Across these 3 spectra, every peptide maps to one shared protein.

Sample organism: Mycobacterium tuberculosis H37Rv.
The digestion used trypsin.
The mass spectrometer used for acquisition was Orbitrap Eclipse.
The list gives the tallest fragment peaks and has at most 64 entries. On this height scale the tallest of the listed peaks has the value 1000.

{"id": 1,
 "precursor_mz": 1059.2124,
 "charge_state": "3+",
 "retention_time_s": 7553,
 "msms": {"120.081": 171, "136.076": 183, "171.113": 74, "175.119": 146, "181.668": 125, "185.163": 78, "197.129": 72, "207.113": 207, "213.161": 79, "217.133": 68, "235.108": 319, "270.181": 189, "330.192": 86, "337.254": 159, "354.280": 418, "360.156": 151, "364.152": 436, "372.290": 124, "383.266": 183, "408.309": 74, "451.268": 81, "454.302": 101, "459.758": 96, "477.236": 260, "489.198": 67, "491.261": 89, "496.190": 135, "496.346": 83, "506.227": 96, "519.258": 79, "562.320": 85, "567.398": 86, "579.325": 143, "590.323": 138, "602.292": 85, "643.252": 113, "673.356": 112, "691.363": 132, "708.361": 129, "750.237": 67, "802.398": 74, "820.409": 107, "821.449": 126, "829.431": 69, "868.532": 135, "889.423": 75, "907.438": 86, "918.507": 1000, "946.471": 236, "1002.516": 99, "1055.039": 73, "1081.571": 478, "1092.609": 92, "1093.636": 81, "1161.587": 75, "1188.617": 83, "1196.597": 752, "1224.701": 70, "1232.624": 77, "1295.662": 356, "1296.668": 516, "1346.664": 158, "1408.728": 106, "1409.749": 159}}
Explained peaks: y7 at 918.51, y9 at 1196.60, y10+i at 1296.67, y8 at 1081.57, b3 at 364.15, y10 at 1295.66, b2 at 235.11, b4 at 477.24, a2 at 207.11, Imm-Y at 136.08, Imm-F at 120.08, y1 at 175.12, y4 at 579.33, b5 at 590.32, b6 at 691.36, y5 at 708.36, y6 at 821.45, b6-H2O at 673.36, b7 at 820.41, y11 at 1408.73, b9-H2O at 1002.52, y7^2 at 459.76, b8 at 907.44, a5 at 562.32, y3 at 451.27, LV internal at 213.16, LV-CO internal at 185.16, b11-NH3 at 1232.62, b8-H2O at 889.42, b7-H2O at 802.40, LG internal at 171.11
Assignment: AYEILTESLQTLGGSGFLVDYPLEQYIR (confidence 99%)

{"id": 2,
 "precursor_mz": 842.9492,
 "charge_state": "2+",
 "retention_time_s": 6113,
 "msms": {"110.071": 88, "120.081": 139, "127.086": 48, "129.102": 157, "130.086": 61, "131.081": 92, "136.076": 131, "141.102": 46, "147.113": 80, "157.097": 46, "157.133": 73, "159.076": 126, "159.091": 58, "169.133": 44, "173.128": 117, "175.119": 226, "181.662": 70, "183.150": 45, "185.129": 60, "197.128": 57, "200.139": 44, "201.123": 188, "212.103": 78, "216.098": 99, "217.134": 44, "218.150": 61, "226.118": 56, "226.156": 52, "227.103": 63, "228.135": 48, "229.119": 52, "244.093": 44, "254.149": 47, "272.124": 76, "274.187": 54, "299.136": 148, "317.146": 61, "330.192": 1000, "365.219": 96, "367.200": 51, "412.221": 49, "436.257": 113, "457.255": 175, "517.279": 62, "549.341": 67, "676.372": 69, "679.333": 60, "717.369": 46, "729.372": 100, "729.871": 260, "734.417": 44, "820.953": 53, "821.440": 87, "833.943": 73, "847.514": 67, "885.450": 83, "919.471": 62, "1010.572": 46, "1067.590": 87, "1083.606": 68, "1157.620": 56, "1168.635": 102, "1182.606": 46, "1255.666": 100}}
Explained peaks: y2-NH3 at 201.12, y1-H2O at 129.10, b4-H2O at 299.14, Imm-F at 120.08, Imm-Y at 136.08, b2 at 159.08, y4 at 436.26, y11 at 1168.64, y12 at 1255.67, b3 at 216.10, y3 at 365.22, a2 at 131.08, y10 at 1067.59, y1 at 147.11, prec-H2O^2 at 833.94, y13-NH3^2 at 676.37, y5 at 549.34, y8 at 847.51, y1-NH3 at 130.09, y2 at 218.15, b4 at 317.15, b5-H2O at 412.22, y9 at 1010.57, y2-H2O at 200.14, y7 at 734.42
Assignment: SAGTLSTGYLNALAFAK (confidence 99%)

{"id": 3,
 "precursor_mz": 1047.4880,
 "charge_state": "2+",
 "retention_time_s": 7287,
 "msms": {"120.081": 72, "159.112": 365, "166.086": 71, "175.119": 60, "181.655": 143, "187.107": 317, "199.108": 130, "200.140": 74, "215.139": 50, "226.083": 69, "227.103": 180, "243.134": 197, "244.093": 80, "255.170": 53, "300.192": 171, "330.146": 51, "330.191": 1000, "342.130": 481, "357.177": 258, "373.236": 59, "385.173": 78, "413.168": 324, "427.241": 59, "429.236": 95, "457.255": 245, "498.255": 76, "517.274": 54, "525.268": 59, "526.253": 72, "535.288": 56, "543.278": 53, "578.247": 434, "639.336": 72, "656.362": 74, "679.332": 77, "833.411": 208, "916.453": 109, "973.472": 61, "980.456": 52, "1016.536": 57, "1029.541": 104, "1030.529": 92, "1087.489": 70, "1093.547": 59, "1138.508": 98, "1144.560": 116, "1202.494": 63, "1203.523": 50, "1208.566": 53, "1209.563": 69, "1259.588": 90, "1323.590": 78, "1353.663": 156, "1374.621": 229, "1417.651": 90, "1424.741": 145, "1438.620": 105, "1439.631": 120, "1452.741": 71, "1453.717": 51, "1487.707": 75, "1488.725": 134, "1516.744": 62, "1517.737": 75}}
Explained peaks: PED internal at 342.13, y5 at 578.25, a2 at 159.11, PEDA internal at 413.17, b2 at 187.11, IEN internal at 357.18, y12-CH4SO at 1374.62, y7 at 833.41, b3 at 300.19, b12-CH4SO at 1353.66, y12+i at 1439.63, y10-CH4SO at 1144.56, y8-CH4SO at 916.45, y12 at 1438.62, y9-CH4SO at 1029.54, b4 at 429.24, y11-CH4SO at 1259.59, b12 at 1417.65, y11 at 1323.59, b13+i at 1517.74, y13-CH4SO at 1487.71, b6 at 656.36, Imm-F at 120.08, b6-NH3 at 639.34, b5-NH3 at 526.25, y1 at 166.09, b13-CH4SO at 1452.74, y10+i at 1209.56, b13 at 1516.74, b5-H2O at 525.27, y9 at 1093.55, y10 at 1208.57, b5 at 543.28, y8 at 980.46
Assignment: SVIENIDDDIM[Oxidation]RVPEDAF (confidence 99%)

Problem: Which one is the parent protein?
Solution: Broad-specificity linear acyl-CoA dehydrogenase FadE5 (fadE15, O53158).

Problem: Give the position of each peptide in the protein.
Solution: SAGTLSTGYLNALAFAK (308-324), AYEILTESLQTLGGSGFLVDYPLEQYIR (411-438), SVIENIDDDIMRVPEDAF (592-609).

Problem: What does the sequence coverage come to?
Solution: They account for 63 of the protein's 609 residues (10%).